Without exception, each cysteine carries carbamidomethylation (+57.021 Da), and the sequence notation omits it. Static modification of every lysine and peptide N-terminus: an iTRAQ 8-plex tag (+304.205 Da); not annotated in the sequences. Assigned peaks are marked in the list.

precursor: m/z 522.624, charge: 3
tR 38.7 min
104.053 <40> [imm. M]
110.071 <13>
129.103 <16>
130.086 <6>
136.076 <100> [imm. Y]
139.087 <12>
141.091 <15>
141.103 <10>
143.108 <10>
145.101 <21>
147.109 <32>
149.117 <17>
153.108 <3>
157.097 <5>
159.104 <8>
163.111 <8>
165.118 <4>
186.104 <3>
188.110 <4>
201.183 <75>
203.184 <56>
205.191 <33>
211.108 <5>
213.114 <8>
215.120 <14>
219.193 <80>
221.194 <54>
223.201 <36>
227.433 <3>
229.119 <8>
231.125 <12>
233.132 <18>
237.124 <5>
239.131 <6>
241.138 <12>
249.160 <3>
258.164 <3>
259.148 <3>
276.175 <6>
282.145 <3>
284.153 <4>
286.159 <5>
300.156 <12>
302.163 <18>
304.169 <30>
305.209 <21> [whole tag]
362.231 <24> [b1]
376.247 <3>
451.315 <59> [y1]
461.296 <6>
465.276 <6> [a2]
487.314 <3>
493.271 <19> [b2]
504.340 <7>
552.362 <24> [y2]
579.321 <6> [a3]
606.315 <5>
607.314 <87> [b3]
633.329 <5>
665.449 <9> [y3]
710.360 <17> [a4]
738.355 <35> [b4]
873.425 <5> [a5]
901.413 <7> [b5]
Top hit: GMNMYLTK, very high
Modifications: only the fixed ones
Elemental formula: C55[13C]14H116N16[15N]2O18S2
Calculated monoisotopic mass: 1564.8567 Da
Bond coverage: 7 of 7
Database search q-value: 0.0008
Precursor neutral mass: 1564.850 Da
Order not fixed by the main ion series: none

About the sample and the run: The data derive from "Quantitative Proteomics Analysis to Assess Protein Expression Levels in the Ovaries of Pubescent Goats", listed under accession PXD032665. The sample under study is from Capra hircus. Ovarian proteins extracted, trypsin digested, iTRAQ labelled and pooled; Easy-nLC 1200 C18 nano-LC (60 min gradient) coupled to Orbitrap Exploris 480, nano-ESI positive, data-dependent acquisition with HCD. Conditions of this sample: strain: Anhui white goat; material: ovary; itraq mix: prepubertal and pubertal ovaries. The enzyme used for digestion was trypsin.